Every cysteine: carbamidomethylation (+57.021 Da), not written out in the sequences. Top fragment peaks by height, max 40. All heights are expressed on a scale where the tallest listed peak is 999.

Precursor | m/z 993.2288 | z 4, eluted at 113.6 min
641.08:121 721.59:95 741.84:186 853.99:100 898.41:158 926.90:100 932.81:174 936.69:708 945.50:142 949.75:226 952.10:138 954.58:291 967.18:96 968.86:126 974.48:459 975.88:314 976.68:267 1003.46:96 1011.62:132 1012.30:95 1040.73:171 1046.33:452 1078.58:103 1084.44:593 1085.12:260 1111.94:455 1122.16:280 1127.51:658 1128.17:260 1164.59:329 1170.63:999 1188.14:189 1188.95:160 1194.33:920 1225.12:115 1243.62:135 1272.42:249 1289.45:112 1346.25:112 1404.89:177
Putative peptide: GVSFAEENESLDDQNISIAGHTFIDRPNYQFTNLK
Estimated probability: 99%
Runners-up: none
PTMs: none; Elemental formula: C174H261N47O60; Theoretical neutral mass: 3968.8817 Da; Precursor error: +1.1 ppm; Explained intensity: 57%; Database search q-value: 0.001
Peak assignments: 641.08 is y_10++, 898.41 is y_23+++, 936.69 is y_24+++, 949.75 is b_26+++, 974.48 is y_25+++, 1011.62 is y_17++, 1046.33 is y_27+++, 1084.44 is y_28+++, 1111.94 is y_19++, 1127.51 is y_29+++, 1170.63 is y_30+++, 1194.33 is y_31+++, 1225.12 is y_21++, 1289.45 is y_22++

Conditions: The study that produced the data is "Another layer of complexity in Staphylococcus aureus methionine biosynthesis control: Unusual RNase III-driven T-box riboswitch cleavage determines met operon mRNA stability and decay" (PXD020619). Origin (species): Staphylococcus aureus subsp. aureus str. Newman. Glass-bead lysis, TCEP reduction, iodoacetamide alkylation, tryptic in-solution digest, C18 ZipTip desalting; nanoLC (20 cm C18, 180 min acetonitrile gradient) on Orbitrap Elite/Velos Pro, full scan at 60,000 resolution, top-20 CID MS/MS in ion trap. The peptides result from digestion with trypsin. Acquired with CID fragmentation. Low-resolution MS/MS; allow 0.5 m/z on fragment masses.